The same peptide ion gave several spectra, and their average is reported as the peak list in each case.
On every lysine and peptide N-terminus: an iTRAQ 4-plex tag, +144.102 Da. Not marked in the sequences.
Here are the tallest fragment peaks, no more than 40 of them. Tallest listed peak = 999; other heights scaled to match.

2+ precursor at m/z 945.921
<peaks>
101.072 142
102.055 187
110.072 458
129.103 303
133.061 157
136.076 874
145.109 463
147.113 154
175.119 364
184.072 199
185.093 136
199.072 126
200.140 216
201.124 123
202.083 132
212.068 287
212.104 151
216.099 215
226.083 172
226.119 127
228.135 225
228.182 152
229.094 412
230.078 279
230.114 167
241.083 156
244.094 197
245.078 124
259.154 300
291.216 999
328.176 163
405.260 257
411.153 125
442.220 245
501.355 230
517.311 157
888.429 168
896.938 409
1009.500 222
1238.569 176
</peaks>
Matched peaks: y1 at 175.119, y4 at 517.311, y8 at 1009.500, y10 at 1238.569, b1 at 259.154, b2-98 at 328.176, b3-98 at 442.220, p-98^2 at 896.938, immonium Q at 101.072, immonium E at 102.055, cleaved tag at 145.109
Likeliest peptide: NS[Phospho]NINDEFSETQLR, probability 99%
Elemental formula: C72[13C]3H120N22[15N]O32P | Calculated mass: 1889.8278 Da | Stretches of unproven order: S2-I4, N5-D6, E7-E10, T11-L13

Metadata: Source organism: Plasmodium falciparum. Fragmentation | HCD.